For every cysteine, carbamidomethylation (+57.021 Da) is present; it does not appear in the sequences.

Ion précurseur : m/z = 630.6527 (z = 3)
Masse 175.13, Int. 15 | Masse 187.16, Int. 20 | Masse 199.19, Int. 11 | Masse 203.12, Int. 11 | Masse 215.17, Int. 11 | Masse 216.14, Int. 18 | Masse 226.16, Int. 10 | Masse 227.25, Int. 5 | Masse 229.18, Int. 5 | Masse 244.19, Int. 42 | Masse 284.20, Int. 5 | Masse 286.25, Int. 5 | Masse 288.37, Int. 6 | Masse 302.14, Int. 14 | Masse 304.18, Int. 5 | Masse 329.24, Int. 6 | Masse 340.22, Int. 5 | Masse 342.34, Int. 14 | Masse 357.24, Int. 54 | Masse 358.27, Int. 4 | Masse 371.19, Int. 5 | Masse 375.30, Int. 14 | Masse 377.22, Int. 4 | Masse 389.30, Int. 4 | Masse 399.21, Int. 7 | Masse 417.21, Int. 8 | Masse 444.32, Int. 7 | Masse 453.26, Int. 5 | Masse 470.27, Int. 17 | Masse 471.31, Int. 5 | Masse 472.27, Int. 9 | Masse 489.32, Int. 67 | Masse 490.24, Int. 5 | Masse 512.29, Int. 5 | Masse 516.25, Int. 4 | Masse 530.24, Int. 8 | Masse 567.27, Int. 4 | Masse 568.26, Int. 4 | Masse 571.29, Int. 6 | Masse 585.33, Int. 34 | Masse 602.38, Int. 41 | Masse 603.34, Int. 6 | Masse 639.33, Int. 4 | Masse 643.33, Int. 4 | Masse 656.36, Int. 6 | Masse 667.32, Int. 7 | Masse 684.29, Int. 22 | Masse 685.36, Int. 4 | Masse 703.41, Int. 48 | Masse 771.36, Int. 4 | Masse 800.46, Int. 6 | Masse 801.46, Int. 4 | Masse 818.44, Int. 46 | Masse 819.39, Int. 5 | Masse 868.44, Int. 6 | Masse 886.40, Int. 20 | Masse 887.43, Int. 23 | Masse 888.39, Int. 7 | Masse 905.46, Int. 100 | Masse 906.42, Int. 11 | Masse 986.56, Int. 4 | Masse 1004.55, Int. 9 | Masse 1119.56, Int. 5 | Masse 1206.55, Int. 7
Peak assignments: 175.13 = y1; 375.30 = y3; 489.32 = y4; 602.38 = y5; 703.41 = y6; 818.44 = y7; 905.46 = y8; 1004.55 = y9; 1119.56 = y10; 1206.55 = y11; 244.19 = b2; 357.24 = b3; 470.27 = b4; 585.33 = b5; 684.29 = b6; 771.36 = b7; 886.40 = b8; 472.27 = y4-NH3; 800.46 = y7-H2O; 887.43 = y8-H2O; 986.56 = y9-H2O; 226.16 = b2-H2O; 340.22 = b3-NH3; 567.27 = b5-H2O; 568.26 = b5-NH3; 667.32 = b6-NH3; 868.44 = b8-H2O; 216.14 = a2; 329.24 = a3; 656.36 = a6; 490.24 = y4 iso1; 603.34 = y5 iso1; 819.39 = y7 iso1; 906.42 = y8 iso1
Likeliest peptide: NELLDVSDVSDTINSIR (confident, 99%)
Modifications: none; Elemental formula: C78H132N22O32; Calculated mass: 1888.9378 Da; Mass error: -0.8 ppm; Explained intensity: 76%; Cleavages seen: 14 of 16; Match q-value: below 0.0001; Measured neutral mass: 1888.936 Da; Order not fixed by the main ion series: N1-E2, S15-I16

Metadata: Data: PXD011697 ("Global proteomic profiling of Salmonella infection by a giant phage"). Conditions of this sample: organism: Salmonella enterica serovar Typhimurium; material: cells; medium: M9CA medium with glucose. Enzyme used for proteolysis: trypsin. These spectra were measured on Orbitrap Fusion Lumos. Fragment masses are of low resolution, good to about 0.5 m/z.